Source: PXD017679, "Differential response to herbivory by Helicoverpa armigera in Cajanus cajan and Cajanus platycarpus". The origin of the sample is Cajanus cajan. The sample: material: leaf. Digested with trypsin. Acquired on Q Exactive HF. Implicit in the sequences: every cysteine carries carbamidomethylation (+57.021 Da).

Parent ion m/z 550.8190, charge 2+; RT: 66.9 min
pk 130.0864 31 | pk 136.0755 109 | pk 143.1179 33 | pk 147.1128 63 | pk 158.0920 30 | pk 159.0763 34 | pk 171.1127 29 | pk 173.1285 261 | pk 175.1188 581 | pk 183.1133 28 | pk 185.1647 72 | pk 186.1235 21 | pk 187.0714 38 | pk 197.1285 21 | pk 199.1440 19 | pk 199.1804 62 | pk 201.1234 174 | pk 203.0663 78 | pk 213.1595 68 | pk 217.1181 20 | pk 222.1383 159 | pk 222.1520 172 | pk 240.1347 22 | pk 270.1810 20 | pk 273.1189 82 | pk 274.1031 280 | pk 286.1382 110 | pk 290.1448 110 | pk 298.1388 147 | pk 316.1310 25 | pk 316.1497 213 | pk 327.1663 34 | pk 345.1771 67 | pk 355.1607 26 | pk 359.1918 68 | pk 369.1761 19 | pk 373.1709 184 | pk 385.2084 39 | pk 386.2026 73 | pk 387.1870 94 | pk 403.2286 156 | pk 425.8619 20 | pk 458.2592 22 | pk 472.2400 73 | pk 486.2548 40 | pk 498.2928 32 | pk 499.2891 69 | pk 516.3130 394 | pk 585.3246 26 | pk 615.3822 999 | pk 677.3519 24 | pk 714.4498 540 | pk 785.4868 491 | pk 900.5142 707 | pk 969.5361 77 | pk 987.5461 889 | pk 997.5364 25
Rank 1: ISDAVVLIDR
Probability correct: 99%
Modifications: none | Elemental formula: C48H85N13O16 | Mass error: -0.3 ppm | Backbone bonds with an ion: 9 of 9 | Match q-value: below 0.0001 | Order not fixed by the main ion series: none
Peak annotations: 143.1179 (internal AV-CO); 158.0920 (y1-NH3); 159.0763 (internal DA-CO); 171.1127 (internal AV); 173.1285 (a2); 175.1188 (y1); 183.1133 (b2-H2O); 185.1647 (internal VL-CO); 187.0714 (internal DA); 199.1440 (internal VV); 201.1234 (b2); 203.0663 (internal SD); 213.1595 (internal VL); 270.1810 (internal AVV); 273.1189 (y2-NH3); 274.1031 (internal SDA); 286.1382 (internal DAV); 290.1448 (y2); 298.1388 (b3-H2O); 316.1497 (b3); 359.1918 (a4); 369.1761 (b4-H2O); 373.1709 (internal SDAV); 385.2084 (internal DAVV); 386.2026 (y3-NH3); 387.1870 (b4); 403.2286 (y3); 458.2592 (a5); 486.2548 (b5); 499.2891 (y4-NH3); 516.3130 (y4); 585.3246 (b6); 615.3822 (y5); 714.4498 (y6); 785.4868 (y7); 900.5142 (y8); 969.5361 (y9-H2O); 987.5461 (y9)